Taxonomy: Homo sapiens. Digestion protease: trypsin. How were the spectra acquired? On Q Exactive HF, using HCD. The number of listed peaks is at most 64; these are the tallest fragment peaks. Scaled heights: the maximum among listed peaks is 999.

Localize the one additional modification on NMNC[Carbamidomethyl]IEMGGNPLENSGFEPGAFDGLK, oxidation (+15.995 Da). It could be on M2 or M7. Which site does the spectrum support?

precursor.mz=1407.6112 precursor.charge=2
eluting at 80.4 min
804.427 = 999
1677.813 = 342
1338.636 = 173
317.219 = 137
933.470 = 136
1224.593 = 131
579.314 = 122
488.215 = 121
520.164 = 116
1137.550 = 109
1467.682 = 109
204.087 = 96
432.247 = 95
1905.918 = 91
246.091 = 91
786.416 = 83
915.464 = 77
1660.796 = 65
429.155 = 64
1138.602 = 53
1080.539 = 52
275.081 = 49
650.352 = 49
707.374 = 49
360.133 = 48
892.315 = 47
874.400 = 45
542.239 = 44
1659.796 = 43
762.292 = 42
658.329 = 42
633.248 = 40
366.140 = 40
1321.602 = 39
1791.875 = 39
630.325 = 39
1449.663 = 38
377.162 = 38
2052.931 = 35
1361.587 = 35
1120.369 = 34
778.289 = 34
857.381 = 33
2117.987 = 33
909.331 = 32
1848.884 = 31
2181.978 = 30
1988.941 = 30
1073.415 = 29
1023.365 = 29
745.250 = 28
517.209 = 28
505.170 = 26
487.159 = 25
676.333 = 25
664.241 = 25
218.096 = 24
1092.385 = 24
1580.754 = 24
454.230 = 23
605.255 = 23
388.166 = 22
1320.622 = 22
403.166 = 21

Modified at M7: NMNC[Carbamidomethyl]IEM[Oxidation]GGNPLENSGFEPGAFDGLK. Supporting ion data: b2 at 246.091, b3 at 360.133 and b4 at 520.164. Fit: M7, not M2.

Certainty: 99%
Fragment ions:
m/z 804.427: y8
m/z 1677.813: y16
m/z 1338.636: y13
m/z 317.219: y3
m/z 933.470: y9
m/z 1224.593: y12
m/z 579.314: y5
m/z 488.215: internal PGAFD
m/z 520.164: b4
m/z 1137.550: y11
m/z 1467.682: y14
m/z 432.247: y4
m/z 1905.918: y19
m/z 246.091: b2
m/z 786.416: y8-18
m/z 915.464: y9-18
m/z 1660.796: y16-17
m/z 1080.539: y10
m/z 275.081: internal NC[Carbamidomethyl]
m/z 650.352: y6
m/z 707.374: y7
m/z 360.133: b3
m/z 1659.796: y16-18
m/z 762.292: b6
m/z 633.248: b5
m/z 1321.602: y13-17
m/z 1791.875: y17
m/z 1449.663: y14-18
m/z 2052.931: y20
m/z 2117.987: y21-64
m/z 909.331: b7
m/z 1848.884: y18
m/z 2181.978: y21
m/z 1988.941: y20-64
m/z 1073.415: b10-64
m/z 1023.365: b9
m/z 517.209: internal NC[Carbamidomethyl]IE
m/z 218.096: a2
m/z 1580.754: y15
m/z 454.230: internal NPLE
m/z 605.255: a5
m/z 388.166: internal NC[Carbamidomethyl]I
m/z 1320.622: y13-18
m/z 403.166: internal C[Carbamidomethyl]IE